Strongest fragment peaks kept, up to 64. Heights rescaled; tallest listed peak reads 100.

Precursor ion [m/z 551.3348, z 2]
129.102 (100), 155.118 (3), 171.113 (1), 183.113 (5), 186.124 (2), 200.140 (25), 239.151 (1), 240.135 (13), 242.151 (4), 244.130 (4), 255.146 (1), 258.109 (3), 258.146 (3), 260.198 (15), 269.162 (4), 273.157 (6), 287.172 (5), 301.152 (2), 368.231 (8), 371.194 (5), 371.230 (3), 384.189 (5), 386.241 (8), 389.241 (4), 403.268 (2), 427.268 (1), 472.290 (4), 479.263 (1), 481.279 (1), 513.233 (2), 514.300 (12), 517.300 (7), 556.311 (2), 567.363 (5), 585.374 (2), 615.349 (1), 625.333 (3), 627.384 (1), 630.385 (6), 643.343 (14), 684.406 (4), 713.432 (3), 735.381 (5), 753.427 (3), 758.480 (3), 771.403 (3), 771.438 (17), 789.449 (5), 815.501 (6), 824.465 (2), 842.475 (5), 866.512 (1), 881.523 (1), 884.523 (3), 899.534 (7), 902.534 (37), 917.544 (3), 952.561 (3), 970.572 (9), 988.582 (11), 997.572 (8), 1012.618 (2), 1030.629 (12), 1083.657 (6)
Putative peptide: AKSGKLQEKL
Certainty: firm, 99%
Formula: C48H88N14O15
Calculated mass: 1100.6554 Da
Bonds covered: 9 of 9
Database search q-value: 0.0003
From protein: Synaptonemal complex protein 4 (syp-4, Q9N5K3)
Protein's organism: Caenorhabditis elegans
Precursor neutral mass: 1100.655 Da
Peak labels:
ion	m/z
b2-17	183.113
b2	200.140
KSG-18 internal	255.146
y2	260.198
b3-18	269.162
KSG internal	273.157
b3	287.172
LQE internal	371.194
y3-18	371.230
SGKL internal	386.241
y3	389.241
GKLQ internal	427.268
b5	472.290
y4	517.300
b6-18	567.363
b6	585.374
y5	630.385
b7	713.432
y6	758.480
y7	815.501
b8-18	824.465
b8	842.475
y8-18	884.523
y8	902.534
b9-18	952.561
b9	970.572
y9-18	1012.618
y9	1030.629

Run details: The sample analysed here came from Caenorhabditis elegans. Sample details: strain: syp-4::ha(ie29); gfp::cosa-1(meIs8); genotype: HA-tagged SYP-4, GFP-tagged COSA-1; material: meiotic nuclei from germline; time: young adult (48 hours after L1); medium: peptone-enriched nematode growth medium with E. coli OP50; treatment: bait: anti-HA antibody (SYP-4::HA); extract: anti-HA immunoprecipitation, in-gel digestion. The enzyme used for digestion was chymotrypsin.